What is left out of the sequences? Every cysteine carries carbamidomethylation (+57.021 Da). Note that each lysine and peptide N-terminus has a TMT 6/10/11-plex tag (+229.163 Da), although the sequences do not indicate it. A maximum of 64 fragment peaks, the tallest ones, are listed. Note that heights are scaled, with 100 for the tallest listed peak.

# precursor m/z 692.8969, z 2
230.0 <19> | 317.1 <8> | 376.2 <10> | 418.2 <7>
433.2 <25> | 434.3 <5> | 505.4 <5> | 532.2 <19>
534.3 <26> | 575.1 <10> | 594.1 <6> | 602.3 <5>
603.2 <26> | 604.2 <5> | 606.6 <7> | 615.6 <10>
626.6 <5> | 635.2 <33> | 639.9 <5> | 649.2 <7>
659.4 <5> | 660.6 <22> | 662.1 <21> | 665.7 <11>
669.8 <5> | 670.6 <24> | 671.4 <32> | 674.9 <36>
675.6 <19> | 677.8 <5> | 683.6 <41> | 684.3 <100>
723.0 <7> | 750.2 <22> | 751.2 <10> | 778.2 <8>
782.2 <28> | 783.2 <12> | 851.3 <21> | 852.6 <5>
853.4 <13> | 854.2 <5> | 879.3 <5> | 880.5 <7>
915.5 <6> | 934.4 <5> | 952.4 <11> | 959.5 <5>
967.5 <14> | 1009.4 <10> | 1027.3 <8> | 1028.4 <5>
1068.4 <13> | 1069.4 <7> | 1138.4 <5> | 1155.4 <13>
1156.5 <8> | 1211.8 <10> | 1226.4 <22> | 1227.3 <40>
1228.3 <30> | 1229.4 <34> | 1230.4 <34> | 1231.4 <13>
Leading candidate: STNAFTTGK
Estimated confidence: 0.99
PTMs: only the fixed ones; Monoisotopic mass: 1383.7764 Da; Mass error: +2.1 ppm; Share of listed intensity explained: 44%; Backbone bonds with an ion: 8 of 8; Measured neutral mass: 1383.779 Da; Residues whose order the peaks leave open: none
Marked peaks: b1 317.1; y1 376.2; b2 418.2; y2 433.2; y2 isotope 434.3; b3 532.2; y3 534.3; b4 603.2; b4 isotope 604.2; y4 635.2; precursor-H2O^2+ 684.3; b5 750.2; b5 isotope 751.2; y5 782.2; y5 isotope 783.2; b6 851.3; y6 853.4; y6 isotope 854.2; b7-H2O 934.4; b7 952.4; y7 967.5; b8 1009.4; y8 1068.4; y8 isotope 1069.4

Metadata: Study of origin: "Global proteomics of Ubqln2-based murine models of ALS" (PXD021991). Species in the dataset: Homo sapiens and Mus musculus. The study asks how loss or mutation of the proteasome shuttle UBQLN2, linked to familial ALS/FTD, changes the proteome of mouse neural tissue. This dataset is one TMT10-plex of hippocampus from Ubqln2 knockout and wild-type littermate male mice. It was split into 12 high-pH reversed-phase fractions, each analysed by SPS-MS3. Sample conditions: material: hippocampus; tmt channels: Ubqln2 knockout and wild type littermates mixed; method: TMT10-plex SPS-MS3, Orbitrap Fusion; fraction: 11. enzyme=trypsin. Method used for fragmentation: CID. Fragment m/z values are accurate only to about 0.5.